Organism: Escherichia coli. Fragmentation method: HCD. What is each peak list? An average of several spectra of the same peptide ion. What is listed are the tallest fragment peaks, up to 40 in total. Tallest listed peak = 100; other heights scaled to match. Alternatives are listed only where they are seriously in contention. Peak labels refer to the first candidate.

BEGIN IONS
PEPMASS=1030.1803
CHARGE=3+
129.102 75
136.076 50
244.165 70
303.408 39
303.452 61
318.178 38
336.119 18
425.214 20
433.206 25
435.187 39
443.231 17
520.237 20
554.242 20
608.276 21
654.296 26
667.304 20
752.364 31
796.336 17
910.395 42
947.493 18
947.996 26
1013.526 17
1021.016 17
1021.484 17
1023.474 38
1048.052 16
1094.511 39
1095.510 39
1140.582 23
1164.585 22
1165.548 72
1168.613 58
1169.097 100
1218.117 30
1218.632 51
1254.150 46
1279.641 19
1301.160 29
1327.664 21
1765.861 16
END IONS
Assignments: 318.18 is y3 +GNK; 433.21 is y4 +D; 520.24 is y5 +S; 667.30 is y6 +F; 796.34 is y7 +E; 910.40 is y8 +N; 1023.47 is y9 +L; 1094.51 is y10 +A; 1165.55 is y11 +A; 1765.86 is y16; 947.49 is y17²⁺ +K; 1140.58 is y21²⁺; 1169.10 is y22²⁺ +G; 1218.63 is y23²⁺ +V; 1254.15 is y24²⁺ +A; 1327.66 is y25²⁺ +F; 435.19 is b4; 752.36 is b7 +FAV; 129.10 is a2; 336.12 is internal GYD; 136.08 is Y immonium; 948.00 is y17²⁺ M+1; 1095.51 is y10 M+1
Best candidate: VGYDFAVGN[Deamidated]ATVKPYLNLAALNEFSDGNK
Confidence: about even, 50%
Also possible: VGYDFAVGNATVKPYLN[Deamidated]LAALNEFSDGNK (about even, 45%)
Too few site-determining ions to place the modification firmly.